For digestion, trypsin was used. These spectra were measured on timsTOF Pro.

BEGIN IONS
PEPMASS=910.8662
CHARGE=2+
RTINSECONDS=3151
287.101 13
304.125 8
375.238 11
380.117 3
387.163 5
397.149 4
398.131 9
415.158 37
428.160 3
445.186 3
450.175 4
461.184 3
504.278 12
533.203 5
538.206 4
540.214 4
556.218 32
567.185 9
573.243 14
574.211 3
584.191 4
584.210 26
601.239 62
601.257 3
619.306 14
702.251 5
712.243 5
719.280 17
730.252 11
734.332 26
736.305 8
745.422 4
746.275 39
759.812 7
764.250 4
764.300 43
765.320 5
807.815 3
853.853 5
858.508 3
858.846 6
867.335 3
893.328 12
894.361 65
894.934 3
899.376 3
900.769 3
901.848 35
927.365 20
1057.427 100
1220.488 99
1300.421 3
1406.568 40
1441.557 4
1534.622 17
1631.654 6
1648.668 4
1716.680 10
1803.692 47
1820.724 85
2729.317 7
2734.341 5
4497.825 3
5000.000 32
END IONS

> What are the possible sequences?
DGNQWYYC(cam)DDESIR (very strong)

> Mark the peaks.
b3 287.101; y3 375.238; a4 387.163; b4-H2O 397.149; b4-NH3 398.131; b4 415.158; y4 504.278; a5 573.243; b5-NH3 584.210; b5 601.239; y5 619.306; y6 734.332; a6 736.305; b6 764.300; y7 894.361; b7 927.365; y8 1057.427; y9 1220.488; b10-NH3 1300.421; y10 1406.568; y11 1534.622; y12-NH3 1631.654; y12 1648.668; p 1820.724

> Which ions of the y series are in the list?
y3, y4, y5, y6, y7, y8, y9, y10, y11 and y12.

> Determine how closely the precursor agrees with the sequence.
m/z (calc) = 910.8627; error = +3.9 ppm.

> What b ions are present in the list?
b3, b4, b5, b6 and b7.

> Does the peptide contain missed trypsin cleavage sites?
None.